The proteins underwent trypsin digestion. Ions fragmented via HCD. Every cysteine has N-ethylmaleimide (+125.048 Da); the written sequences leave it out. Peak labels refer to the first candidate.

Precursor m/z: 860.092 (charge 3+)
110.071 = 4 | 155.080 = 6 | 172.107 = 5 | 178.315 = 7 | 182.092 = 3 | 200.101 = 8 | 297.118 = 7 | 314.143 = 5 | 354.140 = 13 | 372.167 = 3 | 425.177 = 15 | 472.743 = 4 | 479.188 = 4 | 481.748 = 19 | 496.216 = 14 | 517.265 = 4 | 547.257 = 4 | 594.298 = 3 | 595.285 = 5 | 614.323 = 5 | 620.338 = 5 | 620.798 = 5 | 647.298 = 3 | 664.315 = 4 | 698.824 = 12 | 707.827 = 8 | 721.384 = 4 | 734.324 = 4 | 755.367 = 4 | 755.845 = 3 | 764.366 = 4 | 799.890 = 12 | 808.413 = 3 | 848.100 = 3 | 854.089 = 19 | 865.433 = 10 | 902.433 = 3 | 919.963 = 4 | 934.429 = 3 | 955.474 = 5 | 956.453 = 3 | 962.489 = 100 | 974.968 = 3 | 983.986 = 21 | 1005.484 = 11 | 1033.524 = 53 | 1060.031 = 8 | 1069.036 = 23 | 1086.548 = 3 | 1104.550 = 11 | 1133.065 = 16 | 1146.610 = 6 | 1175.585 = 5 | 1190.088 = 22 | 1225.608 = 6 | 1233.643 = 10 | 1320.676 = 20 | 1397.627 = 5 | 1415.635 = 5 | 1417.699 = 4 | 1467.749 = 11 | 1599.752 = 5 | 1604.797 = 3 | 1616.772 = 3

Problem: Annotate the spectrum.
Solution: 620.338 y6 | 721.384 y7 +T | 808.413 y8 +S | 865.433 y9 +G | 962.489 y10 +P | 481.748 y10++ | 1033.524 y11 +A | 517.265 y11++ | 1146.610 y12 +I | 1233.643 y13 +S | 1320.676 y14 +S | 1467.749 y15 +F | 1604.797 y16 +H | 919.963 y18++ +FS | 955.474 y19++ +A | 983.986 y20++ +G | 1069.036 y22++ +AV | 1104.550 y23++ +A | 1133.065 y24++ +G | 1190.088 y25++ +N | 1225.608 y26++ +A | 200.101 b2 +QA | 314.143 b3 +N | 1616.772 b17 | 472.743 y10-H2O++ | 974.968 y20-H2O++ | 1060.031 y22-H2O++ | 182.092 b2-H2O | 297.118 b3-NH3 | 354.140 b4-NH3 | 425.177 b5-NH3 | 496.216 b6-NH3 | 594.298 b7-H2O | 595.285 b7-NH3 | 956.453 b11-H2O | 547.257 b12-H2O++ | 620.798 b13-H2O++ | 664.315 b14-H2O++ | 1415.635 b15-NH3 | 707.827 b15-H2O++ | 764.366 b16-H2O++ | 1599.752 b17-NH3 | 799.890 b17-H2O++ | 172.107 a2 | 854.089 parent-H2O+++ | 155.080 PG internal | 372.167 FSH internal | 110.071 imm. H

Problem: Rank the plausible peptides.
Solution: QANGAAVGAFSHFSSIAPGSTSGTLSR
Posterior probability: 99%